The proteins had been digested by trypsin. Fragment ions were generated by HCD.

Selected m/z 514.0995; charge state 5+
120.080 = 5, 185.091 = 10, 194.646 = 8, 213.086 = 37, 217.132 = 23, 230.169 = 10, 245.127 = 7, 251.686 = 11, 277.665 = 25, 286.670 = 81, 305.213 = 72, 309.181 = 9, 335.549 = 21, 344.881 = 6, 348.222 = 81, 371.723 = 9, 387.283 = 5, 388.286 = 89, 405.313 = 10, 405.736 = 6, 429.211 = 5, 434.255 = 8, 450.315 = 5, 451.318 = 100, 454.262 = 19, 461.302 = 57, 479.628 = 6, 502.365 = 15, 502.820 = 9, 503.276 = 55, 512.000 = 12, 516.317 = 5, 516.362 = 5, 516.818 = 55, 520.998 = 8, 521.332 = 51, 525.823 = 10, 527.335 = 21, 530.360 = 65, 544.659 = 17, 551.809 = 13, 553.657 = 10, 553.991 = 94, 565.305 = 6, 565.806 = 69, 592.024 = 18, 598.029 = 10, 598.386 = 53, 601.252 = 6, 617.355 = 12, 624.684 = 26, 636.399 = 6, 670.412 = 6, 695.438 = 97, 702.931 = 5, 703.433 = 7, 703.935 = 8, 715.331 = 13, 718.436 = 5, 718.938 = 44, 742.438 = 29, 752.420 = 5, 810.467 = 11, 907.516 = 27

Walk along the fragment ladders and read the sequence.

The neutral mass of the precursor (m/z 514.0995, 5+) is 2565.461 Da.

y ions in order from the C-terminus, measured from water plus a proton (19.018):
y1 451.318: +432.300 = K(+304.21)
y2 598.386: +147.068 = F
y3 695.438: +97.052 = P
y4 810.467: +115.029 = D
y5 907.516: +97.049 = P
How far from the last y ion to MH+? 1658.95 = an unread stretch

We read the b series from the N-terminus, starting from a proton (1.007):
b1 434.255: +433.248 = E with the terminal +304.21
b2 601.252: +166.997 = S(+79.97)

Across the two ladders, b 601.252 to the complement of y 907.516: 1058.71 = an unread stretch

These singly charged ions give only part of the sequence: (tmtpro)-ES(ph){1058.71}PDPFK(tmtpro).

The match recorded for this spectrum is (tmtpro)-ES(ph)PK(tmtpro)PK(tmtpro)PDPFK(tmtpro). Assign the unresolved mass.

Gap 1058.71 -> PK(tmtpro)PK(tmtpro) (1058.710)
The peptide's calculated mass is 2565.471 Da.

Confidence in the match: high, 99%
Peaks accounted for:
120.080  immonium F
185.091  int PD-CO
213.086  int PD
217.132  int PF-CO
245.127  int PF
305.213  tag ion
348.222  y3++
405.736  y4++
434.255  b1+
451.318  y1+
454.262  y5++
479.628  y7+++
502.365  int PK(tmtpro)-CO
503.276  b2-H3PO4+
516.818  b4-H3PO4++
530.360  int PK(tmtpro)
553.991  b6+++
565.806  b4++
598.386  y2+
601.252  b2+
624.684  b8+++
670.412  y6++
695.438  y3+
718.938  y7++
742.438  int PK(tmtpro)PD
810.467  y4+
907.516  y5+